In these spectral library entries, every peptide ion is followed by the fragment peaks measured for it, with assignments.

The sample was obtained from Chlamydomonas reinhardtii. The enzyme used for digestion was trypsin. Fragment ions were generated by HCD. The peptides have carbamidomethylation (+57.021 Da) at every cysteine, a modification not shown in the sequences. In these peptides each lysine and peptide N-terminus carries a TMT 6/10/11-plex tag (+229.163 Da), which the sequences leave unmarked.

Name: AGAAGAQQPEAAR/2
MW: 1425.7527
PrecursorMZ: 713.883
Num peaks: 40
111.5256 6
115.0862 6
124.2188 6
133.3296 7
175.1183 53 y1
230.1694 66 tag ion
273.2118 10 a1
291.8691 6
298.1382 10 int. PEA
300.1656 8 y3-NH3
301.2056 28 b1
314.6843 8
317.1917 33 y3
334.3261 7
352.0346 7
358.2253 23 b2
401.2701 9 a3
429.2639 33 b3
500.3009 26 b4
510.3715 7
526.2577 11 y5-NH3
543.2875 31 y5
557.3218 30 b5
574.0360 7
600.3622 8 a6
622.0380 6
628.3589 36 b6
650.5364 7
756.4190 38 b7
773.4428 8
814.5125 9
856.4813 8 a8
884.4750 49 b8
927.4609 29 y9
945.3005 11
945.3862 9
1126.5553 36 y12
1197.5913 37
1268.6327 44
1269.6315 100
Assignment confidence: 0.99

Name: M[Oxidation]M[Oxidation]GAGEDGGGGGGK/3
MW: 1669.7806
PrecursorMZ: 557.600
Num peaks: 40
110.0709 21
115.0499 38 int. GG
159.0755 11 int. GE-CO
175.1183 83
187.0707 36 int. GE
230.1695 91 tag ion
248.1796 10
262.6225 15
263.6800 16
272.1706 12
284.0854 10 int. GED-H2O
295.6795 11
302.0972 12 int. GED
355.1638 10
359.2120 13
363.2036 11
376.2747 62 y1
377.2042 21 b1
433.2953 73 y2
490.3172 100 y3
495.2455 10
517.2615 21 b3-CH4SO
528.3352 11
547.3384 84 y4
581.2622 34 b3
588.2996 51 b4-CH4SO
604.3588 13 y5
624.3057 11 a4
645.3193 10 b5-CH4SO
652.2974 67 b4
661.3775 16 y6
709.3145 29 b5
718.4011 12 y7
825.3835 13
945.6393 13
957.4741 10
958.4729 12
1158.3489 10
1366.1842 10
1624.3855 11
Assignment confidence: 0.99

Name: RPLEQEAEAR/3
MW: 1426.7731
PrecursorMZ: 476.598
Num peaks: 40
110.0711 3
112.0868 3 imm R-NH3
115.0865 2
116.0704 2
119.0724 2
158.0919 5 y1-NH3
173.1490 5
175.1183 11 y1
175.1556 5
186.1525 2
188.1591 5
220.0709 3
229.1288 4 y2-NH3
230.1694 100 tag ion
233.6516 2 b2-NH3++
246.1552 17 y2
315.2581 51
343.2529 74
344.2479 2
349.2302 3
361.2634 18
363.2270 4 b4++
369.2436 11
376.2741 4
413.2594 3
427.2561 4 b5++
446.2339 4 y4
458.2795 8
491.7778 11 b6++
513.2983 3
527.2961 5 b7++
551.3853 3
575.2761 3 y5
577.8211 4
579.3798 5 b3-NH3
591.8172 5 b8++
686.3055 2 y6-NH3
703.3345 3 y6
708.4233 4 b4-NH3
832.3756 2 y7
Assignment confidence: 0.99

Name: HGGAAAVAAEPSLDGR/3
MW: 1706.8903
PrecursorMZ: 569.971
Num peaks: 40
110.0710 2 imm H
112.0866 6 imm R-NH3
115.0862 5 int. AA-CO
136.0752 5
143.0811 2 int. AA
158.0919 4 y1-NH3
171.1122 4 int. AV
175.1184 12 y1
230.1694 23 tag ion
232.1396 24 y2
262.6599 2
276.6571 23 b4++
298.1774 5 int. PSL
312.1756 35 b5++
333.6962 2
347.1655 2 y3
347.6937 27 b6++
376.2743 100
383.2308 2
397.2279 7 b7++
413.2030 2 int. PSLD
460.2485 2 y4
473.3266 32
481.2712 4 b3
492.2538 2
542.3102 4
547.2818 6 y5
552.3082 13 b4
552.3693 7
553.7875 2
561.2946 6
567.3073 4
579.2944 11
623.3430 15 b5
644.3339 27 y6
694.3812 32 b6
793.4495 2 b7
844.4123 9 y8
864.4874 2 b8
915.4522 8 y9
Assignment confidence: 0.99